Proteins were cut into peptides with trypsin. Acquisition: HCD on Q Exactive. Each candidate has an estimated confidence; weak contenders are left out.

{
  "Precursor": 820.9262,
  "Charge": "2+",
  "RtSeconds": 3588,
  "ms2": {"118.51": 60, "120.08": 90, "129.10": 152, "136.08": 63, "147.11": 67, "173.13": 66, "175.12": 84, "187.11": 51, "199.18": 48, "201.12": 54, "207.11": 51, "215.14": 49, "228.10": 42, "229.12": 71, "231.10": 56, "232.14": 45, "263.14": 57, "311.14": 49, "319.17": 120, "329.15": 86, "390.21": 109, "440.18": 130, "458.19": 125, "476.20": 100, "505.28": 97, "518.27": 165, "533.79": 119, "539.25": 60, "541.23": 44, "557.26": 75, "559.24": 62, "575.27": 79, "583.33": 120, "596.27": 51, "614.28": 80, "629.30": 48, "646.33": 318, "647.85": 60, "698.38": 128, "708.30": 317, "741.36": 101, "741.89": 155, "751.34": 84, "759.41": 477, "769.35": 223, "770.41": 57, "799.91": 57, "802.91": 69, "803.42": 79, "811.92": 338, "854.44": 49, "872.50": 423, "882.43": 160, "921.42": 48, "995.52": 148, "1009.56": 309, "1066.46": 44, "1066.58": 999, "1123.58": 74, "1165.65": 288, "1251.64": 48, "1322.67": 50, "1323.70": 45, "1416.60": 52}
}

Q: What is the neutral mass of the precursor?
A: 1639.838 Da = 2 × (m/z − 1.00728).

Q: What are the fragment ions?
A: 175.12 [y1 +R], 232.14 [y2 +G], 319.17 [y3 +S], 390.21 [y4 +A], 518.27 [y5 +Q], 646.33 [y6 +Q], 759.41 [y7 +I], 872.50 [y8 +L], 1009.56 [y9 +H], 505.28 [y9 2+], 1066.58 [y10 +G], 533.79 [y10 2+], 1165.65 [y11 +V], 583.33 [y11 2+], 647.85 [y12 2+ +E], 698.38 [y13 2+ +T], 741.89 [y14 2+ +S], 770.41 [y15 2+ +G], 476.20 [b5], 575.27 [b6 +V], 769.35 [b8 +GH], 882.43 [b9 +L], 995.52 [b10 +I], 1123.58 [b11 +Q], 1251.64 [b12 +Q], 1322.67 [b13 +A], 629.30 [y6-NH3], 228.10 [b3-H2O], 329.15 [b4-H2O], 458.19 [b5-H2O], 557.26 [b6-H2O], 614.28 [b7-H2O], 751.34 [b8-H2O], 741.36 [a8], 854.44 [a9], 811.92 [p-H2O 2+], 201.12 [internal EV-CO], 229.12 [internal EV], 231.10 [internal TE]

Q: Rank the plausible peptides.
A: TGSTEVGHLIQQASGR
Match probability: 99%
Lower-ranked matches: none close

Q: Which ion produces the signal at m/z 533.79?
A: The signal at m/z 533.79 is annotated y10 2+: the last 10 residues (GHLIQQASGR), charge 2+.

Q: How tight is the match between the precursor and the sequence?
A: The deviation from the calculated m/z of 820.9212 is +6.1 ppm.

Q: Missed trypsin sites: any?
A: None.

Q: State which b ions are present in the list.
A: b5, b6, b8, b9, b10, b11, b12 and b13.